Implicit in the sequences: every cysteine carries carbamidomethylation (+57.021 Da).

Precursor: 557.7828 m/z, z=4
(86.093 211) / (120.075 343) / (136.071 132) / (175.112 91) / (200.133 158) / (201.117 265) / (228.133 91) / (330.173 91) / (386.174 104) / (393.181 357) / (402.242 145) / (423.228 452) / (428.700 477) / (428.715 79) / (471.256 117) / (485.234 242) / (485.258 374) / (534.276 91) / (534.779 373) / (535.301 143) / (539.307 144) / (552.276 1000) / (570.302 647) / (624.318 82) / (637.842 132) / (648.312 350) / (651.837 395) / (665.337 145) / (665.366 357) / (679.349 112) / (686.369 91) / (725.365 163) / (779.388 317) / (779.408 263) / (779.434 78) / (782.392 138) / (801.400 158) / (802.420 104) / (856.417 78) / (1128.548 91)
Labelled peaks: 423.23 (y_3 +FTR), 552.28 (y_4 +E), 665.37 (y_5 +I), 779.41 (y_6 +N), 386.17 (b_3 +RND), 648.31 (b_5 +YV), 393.18 (b_6++ +H), 856.42 (b_7 +A), 428.70 (b_7++), 485.26 (b_8++ +L), 534.78 (b_9++ +V), 570.30 (b_10++ +A), 651.84 (b_11++ +Y), 725.37 (b_12++ +F), 782.39 (b_13++ +N), 534.28 (y_4-H2O), 228.13 (int. NI), 86.09 (L/I immonium)
Proposed sequence: RNDYVHALVAYFNIEFTR (0.99)
Modified residues: none | Molecular formula: C103H150N28O28 | Calculated mass: 2227.1174 Da | Precursor error: -6.9 ppm

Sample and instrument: Source organism: Homo sapiens. Deep one-shot shotgun proteome profiling of an adult human dermal fibroblast cell line using a two-meter monolithic silica C18 capillary column without prefractionation. Triplicate measurements were merged to build a customised protein database for a project on iPS cells. Digestion: trypsin. Source instrument: TripleTOF 5600.